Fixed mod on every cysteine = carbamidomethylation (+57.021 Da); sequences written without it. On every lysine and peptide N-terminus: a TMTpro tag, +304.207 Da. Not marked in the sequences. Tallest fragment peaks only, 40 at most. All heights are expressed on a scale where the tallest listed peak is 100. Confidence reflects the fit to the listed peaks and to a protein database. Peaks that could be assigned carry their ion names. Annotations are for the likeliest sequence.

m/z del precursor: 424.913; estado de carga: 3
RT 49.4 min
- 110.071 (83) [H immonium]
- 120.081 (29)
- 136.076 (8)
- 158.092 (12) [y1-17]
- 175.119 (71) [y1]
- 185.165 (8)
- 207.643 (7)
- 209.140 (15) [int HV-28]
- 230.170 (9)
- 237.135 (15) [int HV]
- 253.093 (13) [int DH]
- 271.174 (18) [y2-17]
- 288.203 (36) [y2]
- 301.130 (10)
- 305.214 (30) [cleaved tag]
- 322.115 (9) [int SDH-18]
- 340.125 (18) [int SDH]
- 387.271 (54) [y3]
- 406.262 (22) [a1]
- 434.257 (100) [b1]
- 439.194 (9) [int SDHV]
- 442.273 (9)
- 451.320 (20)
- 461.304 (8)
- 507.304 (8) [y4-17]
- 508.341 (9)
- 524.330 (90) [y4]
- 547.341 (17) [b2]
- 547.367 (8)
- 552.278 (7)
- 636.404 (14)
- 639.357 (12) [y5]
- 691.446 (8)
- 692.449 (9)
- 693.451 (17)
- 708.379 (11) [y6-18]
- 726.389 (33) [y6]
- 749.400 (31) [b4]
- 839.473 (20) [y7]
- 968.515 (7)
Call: EISDHVLR
Posterior probability: 99%
Mods: only the fixed ones
Chemical formula: C49[13C]7H94N14[15N]2O17
Calculated monoisotopic mass: 1271.7158 Da
Bonds covered: 7 of 7
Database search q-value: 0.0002
Taxon: Mus musculus
Stretches of unproven order: none

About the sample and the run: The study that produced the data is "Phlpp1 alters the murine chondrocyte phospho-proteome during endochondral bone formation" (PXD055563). The sample originates from Mus musculus. The proteins underwent trypsin digestion. The instrument was Orbitrap Fusion Lumos.